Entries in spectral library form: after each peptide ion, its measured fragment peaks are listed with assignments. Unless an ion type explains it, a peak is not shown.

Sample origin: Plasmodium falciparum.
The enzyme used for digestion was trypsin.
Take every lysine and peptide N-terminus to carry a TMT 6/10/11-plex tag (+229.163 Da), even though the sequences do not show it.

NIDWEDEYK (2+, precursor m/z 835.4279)
<pre>
136.075/0.13 Y immonium
159.091/0.02 W immonium
230.170/1.00 tag ion
316.217/0.08 a1
344.212/0.40 b1
376.275/0.43 y1
429.301/0.11 a2
457.295/0.08 b2
539.338/0.16 y2
572.323/0.40 b3
650.364/0.02 y3-H2O
668.381/0.19 y3
783.402/0.10 y4
826.913/0.07 parent-NH3²⁺
827.411/0.08 parent-NH3²⁺ M+1
887.444/0.06 b5
912.441/0.03 y5
1002.467/0.09 b6
1003.468/0.11 b6 M+1
1098.522/0.10 y6
</pre>
Probability: 0.99